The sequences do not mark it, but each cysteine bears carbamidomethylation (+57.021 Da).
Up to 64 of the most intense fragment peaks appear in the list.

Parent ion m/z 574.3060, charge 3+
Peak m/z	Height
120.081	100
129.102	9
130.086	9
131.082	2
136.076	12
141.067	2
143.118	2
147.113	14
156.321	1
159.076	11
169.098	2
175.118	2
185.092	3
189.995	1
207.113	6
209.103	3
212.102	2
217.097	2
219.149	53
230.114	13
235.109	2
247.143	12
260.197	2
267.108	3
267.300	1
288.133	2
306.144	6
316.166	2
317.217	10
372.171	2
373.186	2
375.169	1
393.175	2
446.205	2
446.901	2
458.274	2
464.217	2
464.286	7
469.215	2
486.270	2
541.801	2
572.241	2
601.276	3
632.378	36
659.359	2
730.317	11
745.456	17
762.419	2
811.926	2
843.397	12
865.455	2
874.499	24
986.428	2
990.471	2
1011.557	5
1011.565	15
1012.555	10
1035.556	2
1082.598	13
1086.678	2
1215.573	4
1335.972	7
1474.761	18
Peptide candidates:
1) VFSAAYAHELPAFGIK: confident
Chemical formula: C83H121N19O21 | Calculated monoisotopic mass: 1719.8984 Da | Explained intensity: 82% | Residues the ladder does not order: V1-F2, S3-Y6, P11-A12
Marked peaks: y1 = 147.113, y2 = 260.197, y3 = 317.217, y4 = 464.286, y6 = 632.378, y7 = 745.456, y8 = 874.499, y9 = 1011.565, y10 = 1082.598, y10++ = 541.801, y14 = 1474.761, b2 = 247.143, y1-H2O = 129.102, y1-NH3 = 130.086, b3-H2O = 316.166, a2 = 219.149, int SA-CO = 131.082, int SA-H2O = 141.067, int SA = 159.076, int PA = 169.098, int FS-CO = 207.113, int AH = 209.103, int SAA-H2O = 212.102, int FS-H2O = 217.097, int SAA = 230.114, int FS = 235.109, int HE = 267.108, int FSA-H2O = 288.133, int FSA = 306.144, int PAFG = 373.186, int SAAY = 393.175, int PAFGI = 486.270, imm(F) = 120.081, imm(Y) = 136.076

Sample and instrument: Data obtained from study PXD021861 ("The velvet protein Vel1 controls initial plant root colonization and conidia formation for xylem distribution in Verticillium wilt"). Organism: Verticillium dahliae JR2. Sample conditions: strain: JR2; material: mycelium; medium: potato dextrose medium; time: 72 h growth; extract: GFP-Trap affinity pull-down. Proteins were digested with trypsin. Spectrometer: Q Exactive HF. Fragment peaks have been charge-reduced to 1+ wherever their charge could be determined.